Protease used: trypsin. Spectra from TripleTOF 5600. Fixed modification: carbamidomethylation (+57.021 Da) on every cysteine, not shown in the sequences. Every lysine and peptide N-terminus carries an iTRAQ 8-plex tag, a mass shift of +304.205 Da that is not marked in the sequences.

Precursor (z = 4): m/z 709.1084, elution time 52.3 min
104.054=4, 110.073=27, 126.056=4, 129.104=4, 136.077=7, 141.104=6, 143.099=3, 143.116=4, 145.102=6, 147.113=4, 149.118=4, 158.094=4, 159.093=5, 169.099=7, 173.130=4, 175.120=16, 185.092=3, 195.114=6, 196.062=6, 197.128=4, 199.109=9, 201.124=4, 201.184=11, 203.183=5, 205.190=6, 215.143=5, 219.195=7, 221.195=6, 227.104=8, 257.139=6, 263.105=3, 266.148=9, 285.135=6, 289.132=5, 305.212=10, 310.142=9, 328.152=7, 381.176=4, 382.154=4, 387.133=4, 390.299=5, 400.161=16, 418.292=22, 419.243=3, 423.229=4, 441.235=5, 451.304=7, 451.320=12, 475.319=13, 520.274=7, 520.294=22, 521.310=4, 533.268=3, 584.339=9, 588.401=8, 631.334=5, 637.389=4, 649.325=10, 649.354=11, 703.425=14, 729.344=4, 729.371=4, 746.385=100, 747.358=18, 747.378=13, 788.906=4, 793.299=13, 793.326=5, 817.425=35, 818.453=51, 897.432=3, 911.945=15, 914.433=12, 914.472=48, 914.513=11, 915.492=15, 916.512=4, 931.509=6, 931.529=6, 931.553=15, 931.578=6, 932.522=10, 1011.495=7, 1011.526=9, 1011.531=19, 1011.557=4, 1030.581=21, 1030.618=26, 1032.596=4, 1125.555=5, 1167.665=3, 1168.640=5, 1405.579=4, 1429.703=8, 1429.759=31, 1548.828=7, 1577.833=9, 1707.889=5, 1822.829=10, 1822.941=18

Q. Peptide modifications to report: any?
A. Negative.

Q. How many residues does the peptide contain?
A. The peptide has 22 residues.

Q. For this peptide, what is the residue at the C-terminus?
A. R = arginine.

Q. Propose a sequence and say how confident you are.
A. LGIDDLVHFDFMDPPAPETLMR (firm, 99%)

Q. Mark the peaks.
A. 104.054 [imm(M)], 110.073 [imm(H)], 158.094 [y1-NH3], 175.120 [y1], 195.114 [internal PP], 199.109 [internal PE-CO], 227.104 [internal PE], 257.139 [internal HF-CO], 266.148 [internal PPA], 285.135 [internal HF], 289.132 [y2-NH3], 305.212 [whole tag], 310.142 [internal DPP], 381.176 [internal DPPA], 390.299 [a1], 400.161 [internal HFD], 418.292 [b1], 419.243 [y3], 441.235 [internal PETL], 475.319 [b2], 520.294 [y4], 584.339 [b8(2+)], 588.401 [b3], 631.334 [y5-H2O], 649.325 [y5], 703.425 [b4], 729.371 [y6-NH3], 746.385 [y6], 788.906 [b11(2+)], 817.425 [y7], 818.453 [b5], 897.432 [y8-NH3], 911.945 [b13(2+)], 914.472 [y8], 931.529 [b6], 1011.531 [y9], 1030.618 [b7], 1167.665 [b8], 1429.759 [b10], 1707.889 [b12]

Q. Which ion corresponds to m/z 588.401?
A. The peak at m/z 588.401 comes from b3, that is, the first 3 residues (LGI), charge 1+.

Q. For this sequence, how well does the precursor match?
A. The theoretical m/z is 709.1106, which gives an error of -3.1 ppm.

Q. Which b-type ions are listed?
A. b1, b2, b3, b4, b5, b6, b7, b8, b10, b11, b12 and b13.

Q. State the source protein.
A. RNA helicase (DHX15, A0ABI7YXM1), residues 609 to 630.